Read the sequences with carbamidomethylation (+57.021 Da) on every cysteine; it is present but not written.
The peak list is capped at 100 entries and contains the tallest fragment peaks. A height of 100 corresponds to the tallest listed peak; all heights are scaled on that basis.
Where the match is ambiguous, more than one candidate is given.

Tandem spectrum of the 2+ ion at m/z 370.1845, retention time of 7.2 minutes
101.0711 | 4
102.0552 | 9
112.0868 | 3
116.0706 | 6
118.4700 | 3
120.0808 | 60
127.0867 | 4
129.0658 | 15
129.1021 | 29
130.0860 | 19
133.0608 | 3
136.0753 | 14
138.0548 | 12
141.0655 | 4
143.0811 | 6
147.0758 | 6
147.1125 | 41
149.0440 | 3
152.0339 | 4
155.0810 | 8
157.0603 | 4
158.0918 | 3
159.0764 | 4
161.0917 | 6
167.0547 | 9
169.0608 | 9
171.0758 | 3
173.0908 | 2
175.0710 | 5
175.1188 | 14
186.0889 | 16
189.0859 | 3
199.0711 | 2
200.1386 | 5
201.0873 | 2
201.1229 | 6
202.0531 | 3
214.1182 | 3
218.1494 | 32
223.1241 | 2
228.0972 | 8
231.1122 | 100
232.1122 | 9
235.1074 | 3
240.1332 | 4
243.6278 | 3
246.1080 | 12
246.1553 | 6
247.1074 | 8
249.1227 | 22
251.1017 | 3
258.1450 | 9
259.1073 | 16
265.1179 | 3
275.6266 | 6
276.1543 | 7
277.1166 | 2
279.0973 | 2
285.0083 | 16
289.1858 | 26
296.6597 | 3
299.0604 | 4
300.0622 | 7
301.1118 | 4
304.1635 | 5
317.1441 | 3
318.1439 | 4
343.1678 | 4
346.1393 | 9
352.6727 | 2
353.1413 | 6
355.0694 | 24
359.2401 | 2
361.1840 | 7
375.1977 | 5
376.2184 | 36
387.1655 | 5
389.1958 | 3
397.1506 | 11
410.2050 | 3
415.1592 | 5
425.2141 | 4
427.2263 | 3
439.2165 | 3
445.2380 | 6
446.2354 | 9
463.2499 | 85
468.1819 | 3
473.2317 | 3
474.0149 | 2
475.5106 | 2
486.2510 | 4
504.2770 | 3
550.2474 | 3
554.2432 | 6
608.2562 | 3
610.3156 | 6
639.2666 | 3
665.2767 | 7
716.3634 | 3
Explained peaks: 147.1125 (y1 +K), 218.1494 (y2 +A), 289.1858 (y3 +A), 376.2184 (y4 +S), 463.2499 (y5 +S), 610.3156 (y6 +F), 277.1166 (b2 +EF), 129.1021 (y1-H2O), 130.0860 (y1-NH3), 200.1386 (y2-H2O), 201.1229 (y2-NH3), 445.2380 (y5-H2O), 223.1241 (y5-H2O^2), 296.6597 (y6-H2O^2), 259.1073 (b2-H2O), 346.1393 (b3-H2O), 102.0552 (a1), 249.1227 (a2), 141.0655 (int SA-H2O), 143.0811 (int AA), 147.0758 (int SS-CO), 157.0603 (int SS-H2O), 159.0764 (int SA), 175.0710 (int SS), 228.0972 (int SSA-H2O), 235.1074 (int FS), 246.1080 (int SSA), 317.1441 (int SSAA), 120.0808 (imm. F)
Proposed peptide: EFSSAAK
Reliability: secure
Molecular formula: C32H50N8O12
Theoretical neutral mass: 738.3548 Da
Protein: aspartate carbamoyltransferase (AXG93_1275s1060, A0A176VPE6)
Residues: 163-169
Neutral mass: 738.354 Da
Residues the ladder does not order: none

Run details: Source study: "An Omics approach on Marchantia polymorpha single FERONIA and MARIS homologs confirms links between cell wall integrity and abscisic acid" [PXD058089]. Sample source (organism): Marchantia polymorpha. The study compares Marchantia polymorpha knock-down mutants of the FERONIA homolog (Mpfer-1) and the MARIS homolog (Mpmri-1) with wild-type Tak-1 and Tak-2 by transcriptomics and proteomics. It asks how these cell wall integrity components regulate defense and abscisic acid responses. Proteins were digested with trypsin. Tandem mass spectra were obtained on Q Exactive Plus by means of HCD fragmentation.